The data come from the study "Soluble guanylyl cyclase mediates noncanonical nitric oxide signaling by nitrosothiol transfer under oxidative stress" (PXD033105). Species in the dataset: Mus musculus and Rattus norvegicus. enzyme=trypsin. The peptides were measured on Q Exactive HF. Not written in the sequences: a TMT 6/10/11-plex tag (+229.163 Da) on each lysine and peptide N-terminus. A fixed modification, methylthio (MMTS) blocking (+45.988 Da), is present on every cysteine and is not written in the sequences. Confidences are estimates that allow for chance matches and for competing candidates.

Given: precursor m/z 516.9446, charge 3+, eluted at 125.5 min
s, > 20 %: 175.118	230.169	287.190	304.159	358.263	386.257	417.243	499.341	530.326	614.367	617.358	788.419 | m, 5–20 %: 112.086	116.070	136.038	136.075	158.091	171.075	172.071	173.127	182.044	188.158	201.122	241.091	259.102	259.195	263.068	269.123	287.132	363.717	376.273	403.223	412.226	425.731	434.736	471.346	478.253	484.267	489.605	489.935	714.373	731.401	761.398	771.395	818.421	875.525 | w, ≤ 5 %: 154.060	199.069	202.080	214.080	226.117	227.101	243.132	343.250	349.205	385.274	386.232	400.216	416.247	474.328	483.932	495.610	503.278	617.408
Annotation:
175.118 → y1 +R
304.159 → y2 +E
417.243 → y3 +I
530.326 → y4 +L
617.358 → y5 +S
731.401 → y6 +N
788.419 → y7 +G
287.190 → b1 +G
386.257 → b2 +V
499.341 → b3 +I
614.367 → b4 +D
761.398 → b5 +M(+15.99)
818.421 → b6 +G
158.091 → y1-NH3
287.132 → y2-NH3
400.216 → y3-NH3
714.373 → y6-NH3
771.395 → y7-NH3
259.195 → a1
358.263 → a2
471.346 → a3
495.610 → p-CH4SO^3+
172.071 → int GN
173.127 → int SL-CO
201.122 → int SL
202.080 → int NS
241.091 → int GNS-H2O
243.132 → int IE
259.102 → int GNS
263.068 → int DM(+15.99)
112.086 → Imm-R-NH3
230.169 → cleaved tag
Ranking:
- GVIDM(+15.99)GNSLIER, probability 0.99
Mods: oxidation on M5 | Theoretical neutral mass: 1547.8180 Da | Matched intensity: 80% | Backbone bonds with an ion: 11 of 11 | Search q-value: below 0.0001 | Observed mass: 1547.812 Da | Order not fixed by the main ion series: none